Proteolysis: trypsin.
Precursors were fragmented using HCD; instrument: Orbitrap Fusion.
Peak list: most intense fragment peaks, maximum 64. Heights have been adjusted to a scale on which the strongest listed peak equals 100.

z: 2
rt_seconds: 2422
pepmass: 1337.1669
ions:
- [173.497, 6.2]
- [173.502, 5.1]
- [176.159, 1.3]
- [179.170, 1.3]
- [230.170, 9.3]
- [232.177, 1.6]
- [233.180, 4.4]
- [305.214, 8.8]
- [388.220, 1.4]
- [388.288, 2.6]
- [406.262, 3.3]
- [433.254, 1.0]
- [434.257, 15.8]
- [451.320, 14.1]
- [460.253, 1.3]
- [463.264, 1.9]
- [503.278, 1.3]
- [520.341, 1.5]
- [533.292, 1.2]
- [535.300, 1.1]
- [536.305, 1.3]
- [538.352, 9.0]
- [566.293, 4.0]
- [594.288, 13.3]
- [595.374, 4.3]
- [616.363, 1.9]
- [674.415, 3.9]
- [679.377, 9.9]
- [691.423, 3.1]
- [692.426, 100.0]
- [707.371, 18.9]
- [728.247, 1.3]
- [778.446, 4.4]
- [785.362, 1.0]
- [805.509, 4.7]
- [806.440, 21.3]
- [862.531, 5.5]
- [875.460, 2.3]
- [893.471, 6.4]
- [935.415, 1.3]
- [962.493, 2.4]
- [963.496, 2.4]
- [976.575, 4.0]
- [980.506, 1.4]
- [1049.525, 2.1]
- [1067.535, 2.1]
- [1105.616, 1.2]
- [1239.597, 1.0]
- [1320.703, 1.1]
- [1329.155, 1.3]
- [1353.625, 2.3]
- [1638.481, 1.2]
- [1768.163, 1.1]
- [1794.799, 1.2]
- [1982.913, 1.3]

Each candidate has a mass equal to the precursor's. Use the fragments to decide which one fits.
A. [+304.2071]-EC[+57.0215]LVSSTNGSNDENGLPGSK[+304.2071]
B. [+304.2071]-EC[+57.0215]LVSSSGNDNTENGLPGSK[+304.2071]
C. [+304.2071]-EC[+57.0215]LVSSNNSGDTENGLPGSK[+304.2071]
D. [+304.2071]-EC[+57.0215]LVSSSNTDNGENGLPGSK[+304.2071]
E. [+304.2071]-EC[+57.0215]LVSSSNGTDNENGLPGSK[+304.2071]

B, i.e. [+304.2071]-EC[+57.0215]LVSSSGNDNTENGLPGSK[+304.2071]. The matched b and y ions number 14 for A, 17 for B, 14 for C, 15 for D and 15 for E.

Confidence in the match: 0.99
Fragment ions:
305.214	tag ion
406.262	a1
434.257	b1
451.320	y1
520.341	y2-H2O
538.352	y2
566.293	a2
594.288	b2
595.374	y3
674.415	y4-H2O
679.377	a3
692.426	y4
707.371	b3
778.446	a4
805.509	y5
806.440	b4
862.531	y6
875.460	b5-H2O
893.471	b5
962.493	b6-H2O
963.496	b6-H2O isotope
976.575	y7
980.506	b6
1049.525	b7-H2O
1067.535	b7
1105.616	y8
1320.703	y10
1353.625	b10